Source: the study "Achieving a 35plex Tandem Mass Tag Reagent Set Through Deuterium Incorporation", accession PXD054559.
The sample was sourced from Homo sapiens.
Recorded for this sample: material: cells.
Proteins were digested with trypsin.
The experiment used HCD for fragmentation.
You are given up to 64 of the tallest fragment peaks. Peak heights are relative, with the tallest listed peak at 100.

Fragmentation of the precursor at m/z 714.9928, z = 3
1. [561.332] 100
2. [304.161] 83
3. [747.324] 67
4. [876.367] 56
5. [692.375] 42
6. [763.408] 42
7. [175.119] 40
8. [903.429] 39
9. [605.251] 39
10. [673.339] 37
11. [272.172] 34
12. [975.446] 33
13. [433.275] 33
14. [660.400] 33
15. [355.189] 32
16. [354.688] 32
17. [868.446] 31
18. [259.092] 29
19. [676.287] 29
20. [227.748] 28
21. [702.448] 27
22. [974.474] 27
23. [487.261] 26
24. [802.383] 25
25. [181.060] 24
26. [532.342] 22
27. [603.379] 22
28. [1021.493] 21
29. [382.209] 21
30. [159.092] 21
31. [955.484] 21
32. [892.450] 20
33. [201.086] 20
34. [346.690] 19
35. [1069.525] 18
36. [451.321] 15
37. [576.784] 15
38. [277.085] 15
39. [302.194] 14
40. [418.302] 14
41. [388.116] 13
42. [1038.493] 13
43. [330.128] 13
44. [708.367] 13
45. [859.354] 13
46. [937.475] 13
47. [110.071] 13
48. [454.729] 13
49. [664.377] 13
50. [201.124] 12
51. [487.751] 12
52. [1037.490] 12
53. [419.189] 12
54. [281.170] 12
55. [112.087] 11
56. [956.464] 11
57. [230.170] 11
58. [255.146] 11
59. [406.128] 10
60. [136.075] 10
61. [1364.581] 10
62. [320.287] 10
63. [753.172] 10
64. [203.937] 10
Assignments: y1+ +R (175.119), y2+ +E (304.161), y3+ +D (419.189), y5+ +GE (605.251), y6+ +A (676.287), y7+ +A (747.324), y8+ +E (876.367), y9+ +V (975.446), b1+ +[+304.2071]-Q (433.275), b2+ +Q (561.332), b3+ +M (692.375), b4+ +A (763.408), b5+ +E (892.450), b6+ +E (1021.493), a3+ (664.377), internal AE (201.086), internal EE (259.092), internal EM[+15.9949] (277.085), internal AEE (330.128), internal EEM[+15.9949]-H2O (388.116), internal EEM[+15.9949] (406.128), immonium R-NH3 (112.087)
Rank 1: [+304.2071]-QQMAEEM[+15.9949]VEAAGEDER (prob. 99%)
Modifications: a TMTpro tag on the N-terminus and oxidation on M7; Monoisotopic mass: 2141.9530 Da; Share of listed intensity explained: 48%; Bond coverage: 14 of 15; Source protein: Splicing factor 3B subunit 3 (SF3B3, Q15393); Organism: Homo sapiens; Order not shown by the fragments: G12-E13